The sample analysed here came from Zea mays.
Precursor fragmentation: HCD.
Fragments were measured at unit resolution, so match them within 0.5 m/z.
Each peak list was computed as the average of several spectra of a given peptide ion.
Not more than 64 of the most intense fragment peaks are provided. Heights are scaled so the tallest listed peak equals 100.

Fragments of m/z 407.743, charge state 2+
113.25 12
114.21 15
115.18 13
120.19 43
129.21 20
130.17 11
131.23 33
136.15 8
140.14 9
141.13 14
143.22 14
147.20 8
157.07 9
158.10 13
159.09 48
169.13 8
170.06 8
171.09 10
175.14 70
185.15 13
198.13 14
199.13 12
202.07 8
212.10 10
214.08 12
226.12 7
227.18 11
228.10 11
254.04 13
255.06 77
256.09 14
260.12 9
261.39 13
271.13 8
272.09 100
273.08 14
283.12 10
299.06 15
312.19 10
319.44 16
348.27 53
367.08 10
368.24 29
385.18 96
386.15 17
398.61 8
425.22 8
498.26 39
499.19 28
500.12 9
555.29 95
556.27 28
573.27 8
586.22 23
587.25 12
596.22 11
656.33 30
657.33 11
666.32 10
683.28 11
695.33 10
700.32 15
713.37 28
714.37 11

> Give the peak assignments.
* 175.14 = y1 +R
* 272.09 = y2 +P
* 385.18 = y3 +L
* 498.26 = y4 +I
* 555.29 = y5 +G
* 656.33 = y6 +T
* 713.37 = y7 +G
* 159.09 = b2 +TG
* 260.12 = b3 +T
* 157.07 = y1-18
* 255.06 = y2-17
* 695.33 = y7-18
* 299.06 = b4-18
* 398.61 = prec-18(2+)
* 386.15 = y3 iso1
* 556.27 = y5 iso1
* 657.33 = y6 iso1
* 714.37 = y7 iso1

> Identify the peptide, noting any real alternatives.
TGTGILPR, secure, 99%

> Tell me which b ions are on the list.
b2 and b3.

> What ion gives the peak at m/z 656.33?
Peak m/z 656.33 -> y6: the last 6 residues (TGILPR), charge 1+.